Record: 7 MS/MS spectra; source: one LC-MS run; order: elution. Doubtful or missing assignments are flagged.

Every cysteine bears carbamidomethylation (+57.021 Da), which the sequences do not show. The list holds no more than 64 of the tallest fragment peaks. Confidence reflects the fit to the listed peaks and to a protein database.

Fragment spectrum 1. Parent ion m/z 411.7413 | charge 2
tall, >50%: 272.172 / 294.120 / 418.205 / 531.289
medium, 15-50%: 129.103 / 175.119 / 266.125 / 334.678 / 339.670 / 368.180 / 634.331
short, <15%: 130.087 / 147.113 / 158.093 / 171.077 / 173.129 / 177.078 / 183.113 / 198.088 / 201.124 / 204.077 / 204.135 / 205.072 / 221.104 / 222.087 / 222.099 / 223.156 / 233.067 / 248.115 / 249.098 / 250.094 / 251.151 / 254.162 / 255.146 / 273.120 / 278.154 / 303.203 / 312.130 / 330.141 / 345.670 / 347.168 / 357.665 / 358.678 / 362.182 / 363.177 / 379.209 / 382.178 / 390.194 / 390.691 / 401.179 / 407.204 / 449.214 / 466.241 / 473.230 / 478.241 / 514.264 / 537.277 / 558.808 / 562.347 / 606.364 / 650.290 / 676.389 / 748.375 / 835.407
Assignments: nothing assigned
Sequences that fit: no confident match

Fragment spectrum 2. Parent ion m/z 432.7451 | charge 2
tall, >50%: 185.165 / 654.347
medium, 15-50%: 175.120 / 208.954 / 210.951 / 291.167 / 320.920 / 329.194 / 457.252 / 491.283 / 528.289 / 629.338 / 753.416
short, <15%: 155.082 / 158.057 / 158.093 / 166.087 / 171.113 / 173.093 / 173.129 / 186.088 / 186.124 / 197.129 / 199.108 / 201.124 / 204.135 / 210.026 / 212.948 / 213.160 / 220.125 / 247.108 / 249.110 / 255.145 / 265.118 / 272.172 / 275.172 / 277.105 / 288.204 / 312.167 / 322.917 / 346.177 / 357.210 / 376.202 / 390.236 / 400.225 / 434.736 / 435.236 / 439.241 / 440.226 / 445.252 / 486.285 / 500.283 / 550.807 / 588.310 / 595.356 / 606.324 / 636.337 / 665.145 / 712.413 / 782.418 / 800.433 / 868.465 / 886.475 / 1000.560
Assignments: nothing assigned
Sequences that fit: no reliable match
A peptide near this m/z would explain some peaks: AELRNKSSIVTAQGPR, charge 4, m/z 432.49; its peaks: 175.12 y1, 272.17 y2, 329.19 y3, 457.25 y4, 528.29 y5, 629.34 y6, 712.41 b6, 886.48 b8

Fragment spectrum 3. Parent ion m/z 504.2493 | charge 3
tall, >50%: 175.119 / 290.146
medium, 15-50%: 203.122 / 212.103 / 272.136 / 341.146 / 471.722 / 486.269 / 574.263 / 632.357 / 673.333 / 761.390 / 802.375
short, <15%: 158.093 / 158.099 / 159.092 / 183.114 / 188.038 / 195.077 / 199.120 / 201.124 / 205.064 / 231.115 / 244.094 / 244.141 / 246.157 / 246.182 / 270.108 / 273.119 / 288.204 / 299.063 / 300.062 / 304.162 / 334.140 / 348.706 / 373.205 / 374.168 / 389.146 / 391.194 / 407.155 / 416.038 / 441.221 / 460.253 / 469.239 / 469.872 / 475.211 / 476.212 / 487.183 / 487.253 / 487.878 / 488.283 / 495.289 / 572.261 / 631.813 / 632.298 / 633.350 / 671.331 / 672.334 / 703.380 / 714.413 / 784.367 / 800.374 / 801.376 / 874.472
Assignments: 203.12 a2, 231.12 b2, 631.81 y10-18^2, 632.30 y10-17^2, 632.36 y5, 761.39 y6, 874.47 y7
Sequences that fit: {"MVQDYIESQNRK": "70%"}

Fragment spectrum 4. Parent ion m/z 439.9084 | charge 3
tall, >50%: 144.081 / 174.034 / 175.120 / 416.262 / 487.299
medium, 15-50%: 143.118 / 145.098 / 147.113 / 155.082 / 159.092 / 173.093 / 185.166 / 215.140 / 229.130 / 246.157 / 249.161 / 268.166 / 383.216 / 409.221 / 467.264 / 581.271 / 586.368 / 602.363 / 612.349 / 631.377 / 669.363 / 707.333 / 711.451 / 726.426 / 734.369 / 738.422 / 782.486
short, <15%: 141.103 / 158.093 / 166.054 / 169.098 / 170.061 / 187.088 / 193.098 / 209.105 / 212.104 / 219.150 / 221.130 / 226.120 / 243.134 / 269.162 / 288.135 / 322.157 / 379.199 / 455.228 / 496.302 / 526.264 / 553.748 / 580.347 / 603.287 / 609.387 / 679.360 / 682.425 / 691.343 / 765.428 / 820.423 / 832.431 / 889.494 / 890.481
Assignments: 145.10 a2, 155.08 b2-18, 158.09 y1-17, 173.09 b2, 175.12 y1, 226.12 b3-18, 229.13 y2-17, 246.16 y2, 416.26 y4, 455.23 b6-18, 487.30 y5, 526.26 b7-18, 586.37 y6
Sequences that fit: {"ATATGAASTVAGIAR": "90%"}

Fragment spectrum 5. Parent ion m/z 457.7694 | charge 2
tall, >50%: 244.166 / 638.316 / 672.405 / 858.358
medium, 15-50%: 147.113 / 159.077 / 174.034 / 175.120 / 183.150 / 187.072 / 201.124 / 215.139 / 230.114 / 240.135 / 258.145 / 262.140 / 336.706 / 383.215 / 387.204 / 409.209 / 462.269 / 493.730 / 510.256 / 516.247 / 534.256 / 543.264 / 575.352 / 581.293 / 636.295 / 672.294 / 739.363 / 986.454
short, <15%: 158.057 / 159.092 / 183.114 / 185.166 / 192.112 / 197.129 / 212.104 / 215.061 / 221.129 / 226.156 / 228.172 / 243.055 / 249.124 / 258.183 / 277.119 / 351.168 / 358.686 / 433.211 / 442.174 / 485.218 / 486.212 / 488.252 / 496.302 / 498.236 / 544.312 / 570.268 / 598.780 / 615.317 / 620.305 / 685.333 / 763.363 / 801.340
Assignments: 175.12 y1, 215.14 a2, 336.71 y6^2, 462.27 y4, 575.35 y5, 672.41 y6
Sequences that fit: {"ELPLTSVR": "70%"}
Further peaks fit a co-eluting peptide: EKFEVTGATFDK, charge 3, m/z 457.90; its peaks: 147.11 y1, 258.15 b2, 262.14 y2, 409.21 y3, 510.26 y4, 534.26 b4, 581.29 y5, 638.32 y6, 739.36 y7

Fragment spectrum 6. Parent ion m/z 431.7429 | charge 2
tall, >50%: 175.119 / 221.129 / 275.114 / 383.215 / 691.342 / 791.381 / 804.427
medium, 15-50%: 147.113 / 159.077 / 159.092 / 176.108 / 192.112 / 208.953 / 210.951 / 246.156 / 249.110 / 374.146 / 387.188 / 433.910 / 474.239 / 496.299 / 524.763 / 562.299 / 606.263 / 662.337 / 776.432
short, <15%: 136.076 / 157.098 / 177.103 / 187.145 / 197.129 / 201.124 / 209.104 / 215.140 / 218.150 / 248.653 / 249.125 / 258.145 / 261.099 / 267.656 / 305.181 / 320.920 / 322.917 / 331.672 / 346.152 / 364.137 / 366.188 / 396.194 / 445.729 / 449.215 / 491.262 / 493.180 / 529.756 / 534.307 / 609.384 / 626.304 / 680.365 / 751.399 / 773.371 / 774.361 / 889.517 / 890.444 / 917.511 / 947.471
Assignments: nothing assigned
Sequences that fit: no reliable match

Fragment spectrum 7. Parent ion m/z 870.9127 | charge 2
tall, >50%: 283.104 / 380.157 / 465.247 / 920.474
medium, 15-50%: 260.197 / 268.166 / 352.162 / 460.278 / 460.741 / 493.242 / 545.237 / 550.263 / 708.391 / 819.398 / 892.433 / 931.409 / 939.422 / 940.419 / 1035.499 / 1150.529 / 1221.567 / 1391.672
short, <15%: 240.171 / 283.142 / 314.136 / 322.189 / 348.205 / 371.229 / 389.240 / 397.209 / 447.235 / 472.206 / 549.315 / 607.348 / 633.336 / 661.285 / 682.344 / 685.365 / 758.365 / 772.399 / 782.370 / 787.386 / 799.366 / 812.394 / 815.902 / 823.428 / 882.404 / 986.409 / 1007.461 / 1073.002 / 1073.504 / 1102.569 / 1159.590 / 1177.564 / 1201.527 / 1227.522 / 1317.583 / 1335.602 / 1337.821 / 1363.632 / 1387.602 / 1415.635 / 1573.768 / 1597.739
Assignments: nothing assigned
Sequences that fit: no peptide assigned

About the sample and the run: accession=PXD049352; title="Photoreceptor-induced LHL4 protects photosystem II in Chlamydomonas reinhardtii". In terms of species, the sample is from Chlamydomonas reinhardtii. Mildly lysed cells crosslinked with DMTMM, thylakoids purified and separated by BN-PAGE; LHL4 bands excised, re-crosslinked, in-gel digested; 180 min LC gradient, Orbitrap Exploris 480, stepped HCD, charge 3-8. Digestion was done with trypsin. Analysis was carried out on Orbitrap Exploris 480.